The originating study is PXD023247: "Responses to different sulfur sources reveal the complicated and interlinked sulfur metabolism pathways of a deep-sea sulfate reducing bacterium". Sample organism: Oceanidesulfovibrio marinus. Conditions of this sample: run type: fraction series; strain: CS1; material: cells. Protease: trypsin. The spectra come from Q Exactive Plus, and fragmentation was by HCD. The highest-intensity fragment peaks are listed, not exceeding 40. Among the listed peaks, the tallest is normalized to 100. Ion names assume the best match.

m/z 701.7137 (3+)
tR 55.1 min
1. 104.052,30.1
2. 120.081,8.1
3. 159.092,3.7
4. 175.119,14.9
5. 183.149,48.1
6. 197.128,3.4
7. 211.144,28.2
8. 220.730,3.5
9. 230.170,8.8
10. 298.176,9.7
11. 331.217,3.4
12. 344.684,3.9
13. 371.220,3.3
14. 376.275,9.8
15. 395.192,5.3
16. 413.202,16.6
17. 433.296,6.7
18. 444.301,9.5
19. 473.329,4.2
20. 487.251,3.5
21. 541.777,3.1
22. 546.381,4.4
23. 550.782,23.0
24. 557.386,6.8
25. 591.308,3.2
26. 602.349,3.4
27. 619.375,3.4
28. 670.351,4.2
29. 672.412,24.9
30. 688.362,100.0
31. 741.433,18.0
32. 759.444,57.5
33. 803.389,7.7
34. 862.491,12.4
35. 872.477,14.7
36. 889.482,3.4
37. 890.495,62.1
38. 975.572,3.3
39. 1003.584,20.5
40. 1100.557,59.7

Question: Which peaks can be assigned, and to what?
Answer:
mz,ion
104.052,immonium M
175.119,y1
183.149,IP-CO internal
211.144,IP internal
230.170,tag ion
298.176,PLS internal
331.217,b1
344.684,y6^2
413.202,PLSD internal
444.301,b2
487.251,y4-NH3
541.777,y10-H2O^2
550.782,y10^2
557.386,b3
591.308,y5
670.351,y6-H2O
672.412,b4
688.362,y6
741.433,b5-H2O
759.444,b5
803.389,y7
872.477,b6-H2O
1100.557,y10

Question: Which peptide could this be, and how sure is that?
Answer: [+229.1629]-TILDSMIPLSDPSSLER (confidence 99%)

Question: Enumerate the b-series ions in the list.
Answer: b1, b2, b3, b4 and b5.

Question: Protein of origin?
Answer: CBS domain-containing protein (DQK91_06750, A0A6P1ZIB9), residues 68 to 84.